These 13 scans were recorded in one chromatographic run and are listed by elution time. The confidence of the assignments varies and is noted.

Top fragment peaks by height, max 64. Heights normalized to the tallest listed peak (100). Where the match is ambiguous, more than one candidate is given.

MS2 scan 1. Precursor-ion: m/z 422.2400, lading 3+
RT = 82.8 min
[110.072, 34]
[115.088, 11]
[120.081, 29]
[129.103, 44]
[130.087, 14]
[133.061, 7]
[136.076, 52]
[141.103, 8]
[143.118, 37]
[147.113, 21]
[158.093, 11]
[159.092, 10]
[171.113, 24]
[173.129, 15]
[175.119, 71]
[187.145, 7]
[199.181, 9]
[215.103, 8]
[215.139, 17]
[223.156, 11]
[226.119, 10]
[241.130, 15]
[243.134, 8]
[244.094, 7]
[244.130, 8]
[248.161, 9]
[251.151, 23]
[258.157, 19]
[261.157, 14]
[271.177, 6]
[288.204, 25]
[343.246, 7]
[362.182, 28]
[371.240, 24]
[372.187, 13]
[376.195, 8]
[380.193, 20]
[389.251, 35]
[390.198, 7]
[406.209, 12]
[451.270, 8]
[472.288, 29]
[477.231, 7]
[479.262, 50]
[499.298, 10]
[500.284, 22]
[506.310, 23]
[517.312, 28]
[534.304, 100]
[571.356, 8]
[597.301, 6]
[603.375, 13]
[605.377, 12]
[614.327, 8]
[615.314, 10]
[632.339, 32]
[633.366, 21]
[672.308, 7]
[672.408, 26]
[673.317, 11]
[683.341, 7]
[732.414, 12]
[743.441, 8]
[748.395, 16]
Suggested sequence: TRLYVDQTLR
ID confidence: 99%
Other possibilities: nothing close
Monoisotopic mass: 1263.6935 Da; Protein match: BBSome complex member BBS1 (BBS1, Q8NFJ9)
Assigned peaks: 175.119 y1+ | 288.204 y2+ | 389.251 y3+ | 517.312 y4+ | 632.339 y5+ | 258.157 b2+ | 371.240 b3+ | 534.304 b4+ | 633.366 b5+ | 748.395 b6+ | 158.093 y1-NH3+ | 271.177 y2-NH3+ | 499.298 y4-H2O+ | 500.284 y4-NH3+ | 614.327 y5-H2O+ | 615.314 y5-NH3+ | 241.130 b2-NH3+ | 343.246 a3+ | 506.310 a4+ | 605.377 a5+ | 187.145 int(TL-CO) | 215.103 int(VD) | 215.139 int(TL) | 244.094 int(DQ) | 136.076 Imm-Y

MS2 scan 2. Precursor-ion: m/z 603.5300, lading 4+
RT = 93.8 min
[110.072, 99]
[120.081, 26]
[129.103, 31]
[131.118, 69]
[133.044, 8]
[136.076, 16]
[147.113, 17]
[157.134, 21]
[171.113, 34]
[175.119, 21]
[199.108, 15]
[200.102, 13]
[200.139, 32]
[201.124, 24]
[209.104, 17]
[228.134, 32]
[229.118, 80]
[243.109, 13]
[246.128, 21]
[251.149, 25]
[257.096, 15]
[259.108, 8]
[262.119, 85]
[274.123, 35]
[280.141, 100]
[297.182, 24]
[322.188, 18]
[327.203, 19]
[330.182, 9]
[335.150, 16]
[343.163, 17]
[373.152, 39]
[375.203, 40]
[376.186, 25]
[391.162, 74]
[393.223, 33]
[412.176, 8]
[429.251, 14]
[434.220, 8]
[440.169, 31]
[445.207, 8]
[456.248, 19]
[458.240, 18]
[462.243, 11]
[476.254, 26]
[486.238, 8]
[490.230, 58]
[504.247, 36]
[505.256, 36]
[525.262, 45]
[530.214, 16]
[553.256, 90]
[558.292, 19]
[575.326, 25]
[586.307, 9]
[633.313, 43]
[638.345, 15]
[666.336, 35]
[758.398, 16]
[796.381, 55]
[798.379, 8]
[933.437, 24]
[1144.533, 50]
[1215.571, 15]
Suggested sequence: LC[+57.0215]AAHLPTESDAPNHYQAVC[+57.0215]R selected as M+1
ID confidence: 90%
Other possibilities: nothing close
Monoisotopic mass: 2409.0954 Da; Protein match: Protein spire homolog 1 (SPIRE1, Q08AE8)
Assigned peaks: 175.119 y1+ | 335.150 y2+ | 434.220 y3+ | 505.256 y4+ | 633.313 y5+ | 796.381 y6+ | 933.437 y7+ | 1144.533 y9+ | 1215.571 y10+ | 274.123 b2+ | 553.256 b5+ | 666.336 b6+ | 246.128 a2+ | 525.262 a5+ | 638.345 a6+ | 280.141 int(AAH) | 322.188 int(AHL) | 393.223 int(AAHL) | 440.169 int(C[+57.0215]AAH) | 530.214 int(PTESD) | 110.072 Imm-H | 133.044 Imm-C(cam) | 136.076 Imm-Y

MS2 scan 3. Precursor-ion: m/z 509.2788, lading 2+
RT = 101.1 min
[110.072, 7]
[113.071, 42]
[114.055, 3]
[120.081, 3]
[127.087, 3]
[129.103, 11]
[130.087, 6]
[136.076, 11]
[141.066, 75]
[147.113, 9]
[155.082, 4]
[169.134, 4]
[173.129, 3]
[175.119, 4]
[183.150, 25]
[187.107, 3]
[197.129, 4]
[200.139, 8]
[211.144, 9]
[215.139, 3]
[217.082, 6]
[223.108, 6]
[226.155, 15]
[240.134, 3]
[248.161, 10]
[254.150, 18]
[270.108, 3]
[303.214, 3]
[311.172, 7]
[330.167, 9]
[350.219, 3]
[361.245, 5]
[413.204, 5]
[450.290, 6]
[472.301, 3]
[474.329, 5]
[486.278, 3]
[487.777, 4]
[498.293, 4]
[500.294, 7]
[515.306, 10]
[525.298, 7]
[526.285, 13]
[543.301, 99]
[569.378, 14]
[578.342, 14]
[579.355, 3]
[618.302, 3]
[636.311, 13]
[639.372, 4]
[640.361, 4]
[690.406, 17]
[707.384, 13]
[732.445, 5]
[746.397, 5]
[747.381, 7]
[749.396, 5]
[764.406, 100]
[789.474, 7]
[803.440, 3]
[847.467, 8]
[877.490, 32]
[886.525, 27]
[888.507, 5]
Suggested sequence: [+43.0058]-PLGEQFRK
ID confidence: 99%
Other possibilities: nothing close
Monoisotopic mass: 1016.5403 Da; Protein match: Exportin-5 (XPO5, Q9HAV4)
Assigned peaks: 147.113 y1+ | 303.214 y2+ | 578.342 y4+ | 707.384 y5+ | 764.406 y6+ | 877.490 y7+ | 141.066 b1+ | 254.150 b2+ | 311.172 b3+ | 129.103 y1-H2O+ | 130.087 y1-NH3+ | 746.397 y6-H2O+ | 747.381 y6-NH3+ | 113.071 a1+ | 226.155 a2+ | 120.081 Imm-F

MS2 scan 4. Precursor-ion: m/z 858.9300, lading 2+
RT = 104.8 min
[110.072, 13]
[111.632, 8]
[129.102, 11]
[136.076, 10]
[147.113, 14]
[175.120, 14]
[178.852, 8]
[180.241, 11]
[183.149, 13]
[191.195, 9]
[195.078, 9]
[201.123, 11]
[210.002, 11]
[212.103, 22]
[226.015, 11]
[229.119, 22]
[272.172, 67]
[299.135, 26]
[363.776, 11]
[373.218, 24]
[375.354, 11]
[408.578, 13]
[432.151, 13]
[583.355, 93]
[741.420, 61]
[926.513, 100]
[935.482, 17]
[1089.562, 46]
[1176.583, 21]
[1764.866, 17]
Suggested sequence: LDTPNSYGQGTPLTPR
ID confidence: 99%
Other possibilities: nothing close
Monoisotopic mass: 1715.8479 Da; Protein match: Histone-lysine N-methyltransferase SETD1B (SETD1B, Q9UPS6)
Assigned peaks: 175.120 y1+ | 272.172 y2+ | 373.218 y3+ | 583.355 y5+ | 741.420 y7+ | 926.513 y9+ | 1089.562 y10+ | 1176.583 y11+ | 229.119 b2+ | 201.123 a2+ | 212.103 int(PN) | 299.135 int(PNS) | 136.076 Imm-Y

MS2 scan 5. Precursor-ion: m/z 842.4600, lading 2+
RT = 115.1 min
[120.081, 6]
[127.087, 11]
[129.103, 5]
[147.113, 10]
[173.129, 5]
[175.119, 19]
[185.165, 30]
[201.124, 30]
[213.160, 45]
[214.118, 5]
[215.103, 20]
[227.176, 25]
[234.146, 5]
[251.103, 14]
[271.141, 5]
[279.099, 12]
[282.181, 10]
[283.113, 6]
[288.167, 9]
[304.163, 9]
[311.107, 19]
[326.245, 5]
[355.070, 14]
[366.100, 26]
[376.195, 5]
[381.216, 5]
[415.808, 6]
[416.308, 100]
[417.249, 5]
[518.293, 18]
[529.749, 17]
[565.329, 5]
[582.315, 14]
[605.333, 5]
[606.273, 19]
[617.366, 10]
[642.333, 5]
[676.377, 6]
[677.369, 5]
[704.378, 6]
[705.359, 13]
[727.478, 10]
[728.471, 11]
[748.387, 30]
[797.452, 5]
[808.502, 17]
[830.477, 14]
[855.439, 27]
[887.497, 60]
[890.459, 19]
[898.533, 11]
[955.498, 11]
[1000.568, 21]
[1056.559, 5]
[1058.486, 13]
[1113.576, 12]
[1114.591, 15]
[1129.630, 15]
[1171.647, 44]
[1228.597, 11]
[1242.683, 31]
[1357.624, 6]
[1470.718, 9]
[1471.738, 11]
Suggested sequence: [+43.0058]-VNGKAGNLGGGVVTIER
ID confidence: 95%
Other possibilities: VNGK[+43.0058]AGNLGGGVVTIER 5%
Monoisotopic mass: 1682.9064 Da; Protein match: Large ribosomal subunit protein eL22 (RPL22, P35268)
Assigned peaks (first sequence): 175.119 y1+ | 304.163 y2+ | 417.249 y3+ | 518.293 y4+ | 617.366 y5+ | 830.477 y8+ | 887.497 y9+ | 1171.647 y12+ | 1242.683 y13+ | 214.118 int(GGV) | 271.141 int(GGGV)

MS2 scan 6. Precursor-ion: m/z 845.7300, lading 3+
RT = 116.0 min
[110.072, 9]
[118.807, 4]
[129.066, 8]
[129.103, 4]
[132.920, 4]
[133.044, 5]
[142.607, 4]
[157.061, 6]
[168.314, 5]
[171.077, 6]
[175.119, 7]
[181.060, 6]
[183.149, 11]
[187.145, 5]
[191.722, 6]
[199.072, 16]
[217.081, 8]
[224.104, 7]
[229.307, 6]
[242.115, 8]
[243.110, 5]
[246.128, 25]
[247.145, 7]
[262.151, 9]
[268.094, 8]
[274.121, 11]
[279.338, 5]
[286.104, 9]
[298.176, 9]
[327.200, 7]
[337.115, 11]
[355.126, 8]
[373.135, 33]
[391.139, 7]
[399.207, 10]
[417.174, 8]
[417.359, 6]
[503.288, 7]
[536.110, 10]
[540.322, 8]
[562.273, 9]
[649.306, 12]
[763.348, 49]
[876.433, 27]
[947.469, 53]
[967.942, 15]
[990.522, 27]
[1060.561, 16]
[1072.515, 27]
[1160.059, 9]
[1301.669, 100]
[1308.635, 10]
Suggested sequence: ESSSPLSSNQSEPGSIALNSYHSR selected as M+1
ID confidence: 55%
Other possibilities: ESSSPLSSN[+0.9840]QSEPGSIALNSYHSR 20%; ESSSPLSSNQ[+0.9840]SEPGSIALNSYHSR 10%
Protein match: Interferon gamma receptor 1 (IFNGR1, P15260)
Assigned peaks (first sequence): 175.119 y1+ | 262.151 y2+ | 399.207 y3+ | 562.273 y4+ | 649.306 y5+ | 763.348 y6+ | 876.433 y7+ | 947.469 y8+ | 1060.561 y9+ | 1301.669 y12+ | 1072.515 y20++ | 217.081 b2+ | 199.072 b2-H2O+ | 286.104 b3-H2O+ | 373.135 b4-H2O+ | 224.104 int(PGS-H2O) | 242.115 int(PGS) | 243.110 int(NQ) | 298.176 int(SPL) | 417.174 int(SSNQ) | 110.072 Imm-H

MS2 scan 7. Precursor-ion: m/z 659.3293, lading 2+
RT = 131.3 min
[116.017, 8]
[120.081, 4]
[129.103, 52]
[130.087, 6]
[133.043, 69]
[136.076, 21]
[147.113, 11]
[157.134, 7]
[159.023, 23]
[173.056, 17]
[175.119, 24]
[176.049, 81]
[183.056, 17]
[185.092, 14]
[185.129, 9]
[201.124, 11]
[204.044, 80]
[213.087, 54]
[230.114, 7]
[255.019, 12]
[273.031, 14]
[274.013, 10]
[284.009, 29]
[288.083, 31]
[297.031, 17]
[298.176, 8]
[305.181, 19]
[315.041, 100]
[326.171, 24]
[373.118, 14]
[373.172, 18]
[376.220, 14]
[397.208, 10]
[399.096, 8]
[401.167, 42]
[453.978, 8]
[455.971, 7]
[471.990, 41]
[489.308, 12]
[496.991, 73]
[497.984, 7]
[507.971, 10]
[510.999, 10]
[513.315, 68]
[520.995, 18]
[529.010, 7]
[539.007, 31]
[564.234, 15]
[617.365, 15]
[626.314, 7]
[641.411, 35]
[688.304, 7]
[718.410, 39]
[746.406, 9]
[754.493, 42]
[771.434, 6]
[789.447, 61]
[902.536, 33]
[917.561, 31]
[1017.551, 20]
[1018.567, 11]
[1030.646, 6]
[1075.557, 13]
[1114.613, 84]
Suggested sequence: [+43.0058]-C[+57.0215]PDIATQLAGTK
ID confidence: 99%
Other possibilities: nothing close
Monoisotopic mass: 1316.6395 Da; Protein match: Glutathione synthetase (GSS, P48637)
Assigned peaks: 147.113 y1+ | 305.181 y3+ | 376.220 y4+ | 489.308 y5+ | 617.365 y6+ | 718.410 y7+ | 789.447 y8+ | 902.536 y9+ | 1017.551 y10+ | 1114.613 y11+ | 204.044 b1+ | 129.103 y1-H2O+ | 130.087 y1-NH3+ | 771.434 y8-H2O+ | 176.049 a1+ | 230.114 int(AGT) | 326.171 int(PDI) | 397.208 int(PDIA) | 626.314 int(PDIATQ) | 133.043 Imm-C(cam)

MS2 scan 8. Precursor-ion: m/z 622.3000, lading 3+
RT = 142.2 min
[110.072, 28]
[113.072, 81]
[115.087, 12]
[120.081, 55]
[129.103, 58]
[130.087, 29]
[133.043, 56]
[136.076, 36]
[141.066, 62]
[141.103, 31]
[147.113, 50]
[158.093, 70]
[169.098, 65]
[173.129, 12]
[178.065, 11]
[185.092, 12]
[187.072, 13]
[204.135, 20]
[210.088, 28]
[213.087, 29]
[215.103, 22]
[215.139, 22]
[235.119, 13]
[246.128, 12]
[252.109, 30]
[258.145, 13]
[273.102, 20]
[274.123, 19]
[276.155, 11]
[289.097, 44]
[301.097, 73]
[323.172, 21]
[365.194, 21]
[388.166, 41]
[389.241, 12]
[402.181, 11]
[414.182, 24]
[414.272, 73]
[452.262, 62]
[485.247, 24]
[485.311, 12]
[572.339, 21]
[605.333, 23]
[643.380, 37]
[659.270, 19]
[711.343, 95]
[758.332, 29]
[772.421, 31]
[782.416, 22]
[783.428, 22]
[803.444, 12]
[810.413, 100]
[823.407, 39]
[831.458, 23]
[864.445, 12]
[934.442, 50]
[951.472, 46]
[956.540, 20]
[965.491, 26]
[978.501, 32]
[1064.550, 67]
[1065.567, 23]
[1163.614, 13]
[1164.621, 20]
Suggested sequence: [+43.0058]-PC[+57.0215]IC[+57.0215]QVIQNEQPHAK
ID confidence: 99%
Other possibilities: nothing close
Monoisotopic mass: 1863.8720 Da; Protein match: Helicase-like transcription factor (HLTF, Q14527)
Assigned peaks: 147.113 y1+ | 452.262 y4+ | 823.407 y7+ | 951.472 y8+ | 1064.550 y9+ | 1163.614 y10+ | 141.066 b1+ | 301.097 b2+ | 414.182 b3+ | 129.103 y1-H2O+ | 130.087 y1-NH3+ | 934.442 y8-NH3+ | 113.072 a1+ | 273.102 a2+ | 388.166 int(C[+57.0215]QV) | 402.181 int(IC[+57.0215]Q) | 110.072 Imm-H | 133.043 Imm-C(cam)

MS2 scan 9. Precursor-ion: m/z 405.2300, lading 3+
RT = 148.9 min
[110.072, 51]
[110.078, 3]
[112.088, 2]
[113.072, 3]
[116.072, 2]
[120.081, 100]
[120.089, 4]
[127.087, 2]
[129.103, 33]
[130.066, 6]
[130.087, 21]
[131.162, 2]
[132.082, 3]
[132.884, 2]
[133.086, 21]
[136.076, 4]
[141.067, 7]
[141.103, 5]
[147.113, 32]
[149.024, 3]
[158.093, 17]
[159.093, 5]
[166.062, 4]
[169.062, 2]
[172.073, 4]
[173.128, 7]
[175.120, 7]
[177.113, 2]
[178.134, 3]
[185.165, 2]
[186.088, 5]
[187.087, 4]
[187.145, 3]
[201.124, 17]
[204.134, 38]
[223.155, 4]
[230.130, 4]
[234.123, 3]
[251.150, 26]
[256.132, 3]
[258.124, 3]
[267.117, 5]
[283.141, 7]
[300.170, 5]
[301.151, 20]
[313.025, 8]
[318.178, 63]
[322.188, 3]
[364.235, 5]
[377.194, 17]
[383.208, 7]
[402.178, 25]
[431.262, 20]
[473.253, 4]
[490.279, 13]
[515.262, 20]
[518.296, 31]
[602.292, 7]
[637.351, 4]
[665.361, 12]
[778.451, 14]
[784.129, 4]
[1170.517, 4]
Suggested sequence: NALHLFSINGK
ID confidence: 99%
Other possibilities: nothing close
Monoisotopic mass: 1212.6615 Da; Protein match: Neurobeachin-like protein 1 (NBEAL1, Q6ZS30)
Assigned peaks: 147.113 y1+ | 204.134 y2+ | 318.178 y3+ | 431.262 y4+ | 518.296 y5+ | 665.361 y6+ | 778.451 y7+ | 186.088 b2+ | 129.103 y1-H2O+ | 130.087 y1-NH3+ | 301.151 y3-NH3+ | 169.062 b2-NH3+ | 383.208 b7-H2O++ | 158.093 a2+ | 172.073 int(NG) | 173.128 int(SI-CO) | 201.124 int(SI) | 223.155 int(LH-CO) | 251.150 int(LH) | 322.188 int(ALH) | 364.235 int(LHL) | 110.072 Imm-H | 120.081 Imm-F

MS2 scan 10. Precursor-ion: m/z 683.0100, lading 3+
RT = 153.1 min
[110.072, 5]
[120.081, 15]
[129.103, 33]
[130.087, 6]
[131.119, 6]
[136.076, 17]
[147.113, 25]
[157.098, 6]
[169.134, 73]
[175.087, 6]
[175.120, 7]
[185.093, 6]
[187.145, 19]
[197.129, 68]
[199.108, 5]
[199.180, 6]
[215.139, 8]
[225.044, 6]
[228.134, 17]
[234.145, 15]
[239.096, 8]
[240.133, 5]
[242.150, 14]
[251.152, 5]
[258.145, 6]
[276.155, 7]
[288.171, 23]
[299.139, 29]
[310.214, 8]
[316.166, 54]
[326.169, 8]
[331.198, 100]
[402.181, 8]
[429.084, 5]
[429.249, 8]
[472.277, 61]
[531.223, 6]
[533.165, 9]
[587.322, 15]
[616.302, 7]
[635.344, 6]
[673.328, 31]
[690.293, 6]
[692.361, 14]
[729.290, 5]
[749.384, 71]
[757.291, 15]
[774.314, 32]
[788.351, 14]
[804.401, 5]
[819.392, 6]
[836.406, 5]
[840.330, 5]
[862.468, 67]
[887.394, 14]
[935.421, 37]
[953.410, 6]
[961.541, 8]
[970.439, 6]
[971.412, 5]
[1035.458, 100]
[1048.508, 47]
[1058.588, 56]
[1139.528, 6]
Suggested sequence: IQC[+57.0215]EENLTPVIGGYPVEK selected as M+1
ID confidence: 90%
Other possibilities: nothing close
Monoisotopic mass: 2045.0139 Da; Protein match: Cartilage-associated protein (CRTAP, O75718)
Assigned peaks: 147.113 y1+ | 276.155 y2+ | 472.277 y4+ | 635.344 y5+ | 692.361 y6+ | 749.384 y7+ | 862.468 y8+ | 961.541 y9+ | 1058.588 y10+ | 242.150 b2+ | 402.181 b3+ | 531.223 b4+ | 774.314 b6+ | 887.394 b7+ | 129.103 y1-H2O+ | 130.087 y1-NH3+ | 258.145 y2-H2O+ | 970.439 b8-H2O+ | 971.412 b8-NH3+ | 228.134 int(IGG) | 310.214 int(PVI) | 326.169 int(PVE) | 533.165 int(C[+57.0215]EEN) | 587.322 int(PVIGGY) | 136.076 Imm-Y

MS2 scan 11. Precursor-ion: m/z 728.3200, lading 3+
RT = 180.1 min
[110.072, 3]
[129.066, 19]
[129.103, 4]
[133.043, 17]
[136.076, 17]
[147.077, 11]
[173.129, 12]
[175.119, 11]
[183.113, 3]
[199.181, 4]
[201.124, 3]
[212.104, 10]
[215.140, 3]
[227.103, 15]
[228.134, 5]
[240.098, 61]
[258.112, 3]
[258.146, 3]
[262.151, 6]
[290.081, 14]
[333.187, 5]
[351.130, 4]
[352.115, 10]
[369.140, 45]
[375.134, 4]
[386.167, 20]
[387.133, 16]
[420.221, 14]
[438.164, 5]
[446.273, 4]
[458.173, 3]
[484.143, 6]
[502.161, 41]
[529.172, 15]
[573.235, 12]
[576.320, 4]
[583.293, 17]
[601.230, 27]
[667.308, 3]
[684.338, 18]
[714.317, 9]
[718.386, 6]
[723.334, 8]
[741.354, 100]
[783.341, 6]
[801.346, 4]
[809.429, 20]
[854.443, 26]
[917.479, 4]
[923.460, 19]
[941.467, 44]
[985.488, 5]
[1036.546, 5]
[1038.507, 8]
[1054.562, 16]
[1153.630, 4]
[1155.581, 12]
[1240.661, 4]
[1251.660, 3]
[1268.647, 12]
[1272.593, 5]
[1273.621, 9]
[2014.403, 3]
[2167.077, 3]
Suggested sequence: [-17.0265]-QQEC[+57.0215]PEC[+57.0215]DVLSLGTYSASR
ID confidence: 99%
Other possibilities: nothing close
Monoisotopic mass: 2181.9307 Da; Protein match: Alpha-1,6-mannosyl-glycoprotein 2-beta-N-acetylglucosaminyltransferase (MGAT2, Q10469)
Assigned peaks: 175.119 y1+ | 262.151 y2+ | 333.187 y3+ | 420.221 y4+ | 583.293 y5+ | 684.338 y6+ | 741.354 y7+ | 854.443 y8+ | 941.467 y9+ | 1054.562 y10+ | 1153.630 y11+ | 1268.647 y12+ | 240.098 b2+ | 369.140 b3+ | 529.172 b4+ | 667.308 y6-NH3+ | 723.334 y7-H2O+ | 923.460 y9-H2O+ | 1036.546 y10-H2O+ | 351.130 b3-H2O+ | 352.115 b3-NH3+ | 212.104 a2+ | 173.129 int(LS-CO) | 183.113 int(LS-H2O) | 201.124 int(LS) | 227.103 int(PE) | 258.146 int(SLG) | 290.081 int(EC[+57.0215]) | 375.134 int(C[+57.0215]DV) | 387.133 int(EC[+57.0215]P) | 502.161 int(PEC[+57.0215]D) | 601.230 int(PEC[+57.0215]DV) | 714.317 int(PEC[+57.0215]DVL) | 133.043 Imm-C(cam) | 136.076 Imm-Y

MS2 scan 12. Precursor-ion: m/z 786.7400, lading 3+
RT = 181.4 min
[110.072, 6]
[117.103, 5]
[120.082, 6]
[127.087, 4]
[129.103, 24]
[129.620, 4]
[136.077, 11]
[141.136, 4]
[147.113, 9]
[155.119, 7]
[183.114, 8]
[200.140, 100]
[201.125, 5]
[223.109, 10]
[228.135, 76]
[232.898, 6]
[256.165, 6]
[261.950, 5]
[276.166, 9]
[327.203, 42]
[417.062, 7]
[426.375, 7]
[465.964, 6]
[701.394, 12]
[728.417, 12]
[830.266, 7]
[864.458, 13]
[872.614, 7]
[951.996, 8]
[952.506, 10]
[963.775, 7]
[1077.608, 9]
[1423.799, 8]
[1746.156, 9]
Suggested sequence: NLVQC[+57.0215]GDFPHLLVYGPSGAGKK selected as M+1
ID confidence: 75%
Other possibilities: NLVQ[+0.9840]C[+57.0215]GDFPHLLVYGPSGAGKK 15%
Protein match: Replication factor C subunit 3 (RFC3, P40938)
Assigned peaks (first sequence): 147.113 y1+ | 701.394 y8+ | 864.458 y9+ | 1423.799 y14+ | 228.135 b2+ | 327.203 b3+ | 129.103 y1-H2O+ | 200.140 a2+ | 110.072 Imm-H | 120.082 Imm-F | 136.077 Imm-Y

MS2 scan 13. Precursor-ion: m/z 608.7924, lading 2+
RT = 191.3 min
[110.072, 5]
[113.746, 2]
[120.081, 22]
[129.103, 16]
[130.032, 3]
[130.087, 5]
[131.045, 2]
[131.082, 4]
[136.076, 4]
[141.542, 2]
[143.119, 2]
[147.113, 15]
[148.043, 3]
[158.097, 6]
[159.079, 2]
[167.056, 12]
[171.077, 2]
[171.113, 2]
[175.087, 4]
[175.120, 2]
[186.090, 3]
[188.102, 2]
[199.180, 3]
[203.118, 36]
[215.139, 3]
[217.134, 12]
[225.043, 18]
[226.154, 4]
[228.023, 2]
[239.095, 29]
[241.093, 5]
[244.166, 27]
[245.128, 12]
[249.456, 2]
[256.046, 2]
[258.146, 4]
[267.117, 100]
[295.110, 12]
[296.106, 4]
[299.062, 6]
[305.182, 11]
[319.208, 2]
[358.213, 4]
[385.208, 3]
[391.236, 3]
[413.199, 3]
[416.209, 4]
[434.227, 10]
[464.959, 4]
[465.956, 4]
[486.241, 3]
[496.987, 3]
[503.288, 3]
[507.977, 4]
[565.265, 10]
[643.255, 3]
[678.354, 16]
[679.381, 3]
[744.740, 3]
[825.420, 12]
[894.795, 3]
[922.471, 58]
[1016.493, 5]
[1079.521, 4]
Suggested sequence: M[+15.9949]FPFIMEGTK
ID confidence: 99%
Other possibilities: nothing close
Monoisotopic mass: 1215.5668 Da; Protein match: Cytoskeleton-associated protein 5 (CKAP5, Q14008)
Assigned peaks: 147.113 y1+ | 305.182 y3+ | 434.227 y4+ | 565.265 y5+ | 678.354 y6+ | 825.420 y7+ | 922.471 y8+ | 295.110 b2+ | 129.103 y1-H2O+ | 130.087 y1-NH3+ | 416.209 y4-H2O+ | 267.117 a2+ | 131.082 int(GT-CO) | 159.079 int(GT) | 217.134 int(FP-CO) | 245.128 int(FP) | 358.213 int(PFI) | 120.081 Imm-F

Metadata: Species of origin: Homo sapiens. Experimental condition: strain: HEK293T; material: cells; method: Q Exactive, data-dependent MS/MS. Digest: trypsin. Fragmented using HCD.